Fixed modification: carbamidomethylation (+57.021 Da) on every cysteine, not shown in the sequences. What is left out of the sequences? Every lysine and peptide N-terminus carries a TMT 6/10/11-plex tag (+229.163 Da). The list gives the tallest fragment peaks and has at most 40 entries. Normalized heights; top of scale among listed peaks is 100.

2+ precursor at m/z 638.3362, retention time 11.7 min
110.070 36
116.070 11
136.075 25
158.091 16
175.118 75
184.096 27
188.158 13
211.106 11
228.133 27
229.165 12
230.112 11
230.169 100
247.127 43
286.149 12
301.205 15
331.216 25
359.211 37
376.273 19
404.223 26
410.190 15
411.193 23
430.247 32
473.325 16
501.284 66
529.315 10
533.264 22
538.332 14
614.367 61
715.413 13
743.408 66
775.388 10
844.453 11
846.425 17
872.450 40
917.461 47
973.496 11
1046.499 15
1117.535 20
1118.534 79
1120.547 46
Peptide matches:
#1 EAALEETQR: 0.99
Elemental formula: C50[13C]4H91N14[15N]O20; Calculated monoisotopic mass: 1274.6669 Da; Mass error: -7.1 ppm; Share of listed intensity explained: 59%; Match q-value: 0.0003
Assignments: 158.091 (y_1-NH3) | 175.118 (y_1) | 230.112 (internal TQ) | 230.169 (tag ion) | 286.149 (y_2-NH3) | 331.216 (a_1) | 359.211 (b_1) | 404.223 (y_3) | 430.247 (b_2) | 501.284 (b_3) | 533.264 (y_4) | 614.367 (b_4) | 715.413 (a_5) | 743.408 (b_5) | 775.388 (y_6) | 844.453 (a_6) | 846.425 (y_7) | 872.450 (b_6) | 917.461 (y_8) | 973.496 (b_7)

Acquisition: Enzyme: trypsin. How were the ions fragmented? By HCD.